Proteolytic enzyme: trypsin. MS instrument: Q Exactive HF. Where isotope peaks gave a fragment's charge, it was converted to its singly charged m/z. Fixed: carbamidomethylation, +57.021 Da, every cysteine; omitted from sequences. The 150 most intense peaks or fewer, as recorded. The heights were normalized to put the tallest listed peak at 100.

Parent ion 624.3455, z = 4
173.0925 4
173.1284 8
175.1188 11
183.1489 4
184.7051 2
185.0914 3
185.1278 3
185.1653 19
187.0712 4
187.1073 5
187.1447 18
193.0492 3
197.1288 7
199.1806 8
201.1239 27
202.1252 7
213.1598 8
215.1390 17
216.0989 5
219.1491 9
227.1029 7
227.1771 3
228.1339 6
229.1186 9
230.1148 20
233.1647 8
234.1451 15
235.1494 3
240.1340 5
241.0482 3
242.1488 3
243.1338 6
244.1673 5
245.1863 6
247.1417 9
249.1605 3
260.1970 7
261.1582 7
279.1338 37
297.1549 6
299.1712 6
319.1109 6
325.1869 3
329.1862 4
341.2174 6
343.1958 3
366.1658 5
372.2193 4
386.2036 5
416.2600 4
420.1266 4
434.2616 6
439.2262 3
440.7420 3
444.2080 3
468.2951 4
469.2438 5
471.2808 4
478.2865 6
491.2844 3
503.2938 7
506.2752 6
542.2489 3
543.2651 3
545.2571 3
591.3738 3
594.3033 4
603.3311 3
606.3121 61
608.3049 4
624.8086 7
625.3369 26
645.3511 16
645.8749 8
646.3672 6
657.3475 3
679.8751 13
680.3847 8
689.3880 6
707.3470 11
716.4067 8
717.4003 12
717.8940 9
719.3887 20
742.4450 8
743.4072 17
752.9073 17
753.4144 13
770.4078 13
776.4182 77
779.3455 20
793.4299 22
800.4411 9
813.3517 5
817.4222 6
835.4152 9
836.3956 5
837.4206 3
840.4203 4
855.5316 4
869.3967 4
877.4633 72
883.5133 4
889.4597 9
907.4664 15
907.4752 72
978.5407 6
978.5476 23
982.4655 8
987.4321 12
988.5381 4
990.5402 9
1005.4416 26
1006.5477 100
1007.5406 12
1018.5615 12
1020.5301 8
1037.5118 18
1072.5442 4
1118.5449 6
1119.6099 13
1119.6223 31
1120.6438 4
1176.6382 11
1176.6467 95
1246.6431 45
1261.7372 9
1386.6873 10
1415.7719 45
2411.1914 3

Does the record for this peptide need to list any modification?
The answer is no.

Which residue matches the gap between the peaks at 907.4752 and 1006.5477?
A difference of 99.0725 is observed; it matches valine (V), residue mass 99.0684.

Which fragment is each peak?
234.1451,y2 +SK
434.2616,y4 +TV
606.3121,y6 +GD
719.3887,y7 +L
776.4182,y8 +G
877.4633,y9 +T
990.5402,y10 +I
603.3311,y13++ +SGA
478.2865,b4
591.3738,b5 +L
793.4299,b7 +SD
907.4752,b8 +N
1006.5477,b9 +V
1119.6223,b10 +I
1176.6467,b11 +G
717.4003,b14++ +LSG
752.9073,b15++ +A
889.4597,b8-H2O
988.5381,b9-H2O
679.8751,b13-H2O++
1415.7719,b14-H2O
800.4411,b16-H2O++
978.5476,a9
173.1284,internal-LS-CO
185.1278,internal-AL
185.1653,internal-VI-CO
187.1073,internal-VS
187.1447,internal-IT-CO
197.1288,internal-IT-H2O
201.1239,internal-LS
213.1598,internal-VI
215.1390,internal-IT
216.0989,internal-SGA
228.1339,internal-GLG
242.1488,internal-GAI
343.1958,internal-GAIT
202.1252,internal-LS isotope
235.1494,y2 isotope
753.4144,b15++ isotope

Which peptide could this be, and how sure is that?
1. RLHALSDNVIGLSGAITGLGDTVSK (99%)

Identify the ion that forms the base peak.
The peak at m/z 1006.5477 is b9: the first 9 residues (RLHALSDNV), charge 1+.

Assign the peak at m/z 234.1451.
At m/z 234.1451: y2, corresponding to the last 2 residues (SK), charge 1+.

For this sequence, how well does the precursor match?
The error is -0.9 ppm, given a calculated m/z of 624.3461.

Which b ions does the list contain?
b4, b5, b7, b8, b9, b10, b11, b14 and b15.